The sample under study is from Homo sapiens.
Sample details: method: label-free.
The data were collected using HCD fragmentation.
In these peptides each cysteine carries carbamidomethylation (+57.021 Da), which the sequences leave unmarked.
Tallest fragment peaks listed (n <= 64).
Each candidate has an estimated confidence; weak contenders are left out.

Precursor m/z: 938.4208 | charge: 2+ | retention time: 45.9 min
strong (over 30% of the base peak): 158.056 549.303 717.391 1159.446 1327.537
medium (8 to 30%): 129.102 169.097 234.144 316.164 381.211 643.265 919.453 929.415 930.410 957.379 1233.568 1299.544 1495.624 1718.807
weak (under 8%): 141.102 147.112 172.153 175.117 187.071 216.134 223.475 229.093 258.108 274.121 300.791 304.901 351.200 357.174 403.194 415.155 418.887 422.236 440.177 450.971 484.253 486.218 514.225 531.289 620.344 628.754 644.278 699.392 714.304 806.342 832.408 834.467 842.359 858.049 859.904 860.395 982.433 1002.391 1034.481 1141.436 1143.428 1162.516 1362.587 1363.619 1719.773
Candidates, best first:
1. (carb)-GGAGEVEAQDSDPAPAFSK: 99%
Formula: C78H118N22O32; Calculated monoisotopic mass: 1874.8283 Da; Intensity explained: 85%; Bond coverage: 15 of 18; Order not fixed by the main ion series: G1-G2, G4-E5, P15-A16
Peaks accounted for:
129.102,y1-H2O
141.102,int(PA-CO)
147.112,y1
158.056,b2
169.097,int(PA)
187.071,int(GE)
216.134,y2-H2O
229.093,b3
234.144,y2
258.108,int(AGE)
316.164,int(PAF)
357.174,int(AGEV)
381.211,y3
403.194,int(PAFS)
415.155,b5
484.253,int(PAPAF)
514.225,b6
531.289,y5-H2O
549.303,y5
620.344,y6
643.265,b7
714.304,b8
717.391,y7
832.408,y8
842.359,b9
859.904,y17²⁺
919.453,y9
929.415,prec-H2O²⁺
957.379,b10
1034.481,y10
1141.436,b12-H2O
1159.446,b12
1233.568,y12
1299.544,a14
1327.537,b14
1495.624,b16